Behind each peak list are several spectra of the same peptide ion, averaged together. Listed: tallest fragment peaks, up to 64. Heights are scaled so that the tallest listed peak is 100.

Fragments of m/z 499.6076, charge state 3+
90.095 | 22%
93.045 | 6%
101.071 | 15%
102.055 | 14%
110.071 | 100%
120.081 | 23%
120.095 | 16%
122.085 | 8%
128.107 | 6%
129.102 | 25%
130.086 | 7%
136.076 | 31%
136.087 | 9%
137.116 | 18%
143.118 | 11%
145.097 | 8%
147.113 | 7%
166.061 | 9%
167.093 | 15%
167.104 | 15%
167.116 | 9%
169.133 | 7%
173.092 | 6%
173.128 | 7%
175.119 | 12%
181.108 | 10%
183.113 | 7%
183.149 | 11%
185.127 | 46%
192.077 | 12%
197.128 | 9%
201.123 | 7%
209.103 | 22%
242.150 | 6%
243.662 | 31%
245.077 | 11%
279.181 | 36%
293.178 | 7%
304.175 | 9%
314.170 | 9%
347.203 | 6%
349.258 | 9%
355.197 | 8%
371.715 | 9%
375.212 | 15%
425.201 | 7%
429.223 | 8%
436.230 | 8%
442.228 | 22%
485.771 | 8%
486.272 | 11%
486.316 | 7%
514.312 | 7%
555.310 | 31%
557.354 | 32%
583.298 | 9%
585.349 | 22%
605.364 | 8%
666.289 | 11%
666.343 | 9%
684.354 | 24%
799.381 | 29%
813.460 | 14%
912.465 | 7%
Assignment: AHR(+10)PIIDELQER(+10) (confidence 0.99)
PTMs: a heavy SILAC label on R3 and a heavy SILAC label on R12
Theoretical neutral mass: 1495.8010 Da
Intensity explained: 47%
Bonds covered: 9 of 11
Protein match: Biosynthetic arginine decarboxylase (speA, P21170)
Position in protein: 469-480
Species: Escherichia coli
Residues the ladder does not order: A1-H2, P4-I5
Peak annotations: 110.071 H immonium, 185.127 y_1, 557.354 a_5, 555.310 y_4, 799.381 y_6, 684.354 y_5, 585.349 b_5, 209.103 b_2, 442.228 y_3, 101.071 Q immonium, 375.212 b_3, 813.460 b_7, 102.055 E immonium, 181.108 a_2, 666.343 y_5-H2O, 314.170 y_2, 167.116 y_1-H2O, 425.201 y_3-NH3, 293.178 b_5++, 514.312 internal HR(+10)PI, 912.465 y_7

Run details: Sample source (organism): Escherichia coli. Dissociation method: HCD.